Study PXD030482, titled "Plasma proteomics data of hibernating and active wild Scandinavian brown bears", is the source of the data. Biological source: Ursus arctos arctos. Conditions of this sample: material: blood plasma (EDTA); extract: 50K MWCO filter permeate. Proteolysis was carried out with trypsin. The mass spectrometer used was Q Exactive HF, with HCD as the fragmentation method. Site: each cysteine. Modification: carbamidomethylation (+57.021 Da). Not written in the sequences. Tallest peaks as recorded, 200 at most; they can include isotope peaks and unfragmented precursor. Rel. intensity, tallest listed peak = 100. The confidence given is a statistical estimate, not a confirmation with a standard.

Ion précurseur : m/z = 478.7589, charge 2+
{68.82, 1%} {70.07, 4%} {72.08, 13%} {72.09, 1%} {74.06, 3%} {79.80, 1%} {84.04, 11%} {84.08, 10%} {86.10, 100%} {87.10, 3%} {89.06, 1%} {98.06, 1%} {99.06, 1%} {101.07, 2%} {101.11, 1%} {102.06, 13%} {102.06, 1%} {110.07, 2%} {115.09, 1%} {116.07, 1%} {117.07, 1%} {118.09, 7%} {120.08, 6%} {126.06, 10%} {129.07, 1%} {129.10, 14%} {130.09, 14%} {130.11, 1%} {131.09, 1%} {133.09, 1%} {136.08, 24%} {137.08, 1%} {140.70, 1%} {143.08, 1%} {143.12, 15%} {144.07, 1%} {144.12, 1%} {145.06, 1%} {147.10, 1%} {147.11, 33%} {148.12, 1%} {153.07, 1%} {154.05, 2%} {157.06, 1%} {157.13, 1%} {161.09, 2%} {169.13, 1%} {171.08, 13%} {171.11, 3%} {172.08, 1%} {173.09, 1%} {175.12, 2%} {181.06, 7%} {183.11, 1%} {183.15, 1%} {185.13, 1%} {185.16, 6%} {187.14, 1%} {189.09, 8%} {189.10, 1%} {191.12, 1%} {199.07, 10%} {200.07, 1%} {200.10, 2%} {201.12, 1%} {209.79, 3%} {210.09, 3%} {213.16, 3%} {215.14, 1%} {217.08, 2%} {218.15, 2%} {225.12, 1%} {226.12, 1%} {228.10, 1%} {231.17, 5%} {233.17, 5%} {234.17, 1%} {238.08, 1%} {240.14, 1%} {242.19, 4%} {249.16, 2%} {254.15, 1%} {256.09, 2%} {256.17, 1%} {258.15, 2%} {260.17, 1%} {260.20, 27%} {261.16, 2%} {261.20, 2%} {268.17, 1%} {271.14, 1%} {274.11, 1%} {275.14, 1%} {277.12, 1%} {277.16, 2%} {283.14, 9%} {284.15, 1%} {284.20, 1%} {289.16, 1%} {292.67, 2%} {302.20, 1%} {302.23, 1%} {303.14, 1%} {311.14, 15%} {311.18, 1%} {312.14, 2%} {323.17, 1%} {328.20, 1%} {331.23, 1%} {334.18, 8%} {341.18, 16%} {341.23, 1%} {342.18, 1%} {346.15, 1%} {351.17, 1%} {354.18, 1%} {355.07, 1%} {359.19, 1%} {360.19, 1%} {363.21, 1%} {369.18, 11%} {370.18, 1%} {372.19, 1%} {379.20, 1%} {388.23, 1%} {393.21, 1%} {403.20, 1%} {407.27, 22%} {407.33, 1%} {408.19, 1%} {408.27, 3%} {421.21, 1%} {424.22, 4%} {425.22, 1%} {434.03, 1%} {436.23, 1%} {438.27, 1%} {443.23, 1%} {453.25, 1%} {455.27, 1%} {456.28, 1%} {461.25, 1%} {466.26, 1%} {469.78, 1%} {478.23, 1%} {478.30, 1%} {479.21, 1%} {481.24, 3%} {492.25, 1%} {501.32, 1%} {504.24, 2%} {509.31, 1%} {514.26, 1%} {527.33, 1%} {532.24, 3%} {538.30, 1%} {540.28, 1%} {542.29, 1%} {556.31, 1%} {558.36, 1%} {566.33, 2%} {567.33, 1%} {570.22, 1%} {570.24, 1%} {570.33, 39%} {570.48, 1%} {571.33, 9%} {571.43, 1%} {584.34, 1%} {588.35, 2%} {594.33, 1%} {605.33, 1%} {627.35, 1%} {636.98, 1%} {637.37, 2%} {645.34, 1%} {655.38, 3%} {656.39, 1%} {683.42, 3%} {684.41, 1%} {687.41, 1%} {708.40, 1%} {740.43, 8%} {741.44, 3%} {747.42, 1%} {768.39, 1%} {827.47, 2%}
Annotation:
86.10,Imm-L/I
570.33,y4
147.11,y1
260.20,y2
136.08,Imm-Y
407.27,y3
311.14,internal YF
143.12,internal GL-CO
129.10,y1-H2O
130.09,y1-NH3
102.06,a1
369.18,b4-H2O
84.04,Imm-E-H2O
199.07,b2-H2O
84.08,Imm-K-NH3
571.33,y4 iso1
283.14,internal YF-CO
189.09,a2
740.43,y6
334.18,internal GLY
120.08,Imm-F
233.17,internal FL-CO
242.19,y2-H2O
424.22,internal LYF
408.27,y3 iso1
481.24,internal GLYF
87.10,Imm-L/I iso1
683.42,y5
171.11,internal GL
532.24,b5-H2O
741.44,y6 iso1
827.47,y7
277.16,y4-NH3 2+
258.15,internal SGL
261.16,internal FL
312.14,internal YF iso1
217.08,b2
261.20,y2 iso1
256.09,b3-H2O
425.22,internal LYF iso1
101.11,Imm-K
145.06,internal SG
148.12,y1 iso1
137.08,Imm-Y iso1
284.15,internal YF-CO iso1
370.18,b4-H2O iso1
421.21,internal SGLY
117.07,internal SG-CO
144.12,internal GL-CO iso1
274.11,b3
240.14,internal SGL-H2O
130.11,y1-H2O iso1
200.07,b2-H2O iso1
131.09,y1-NH3 iso1
234.17,internal FL-CO iso1
Suggested sequence: ESGLYFLK, 0.99
Mods: none
Elemental formula: C46H69N9O13
Precursor error: +1.8 ppm
Stretches of unproven order: none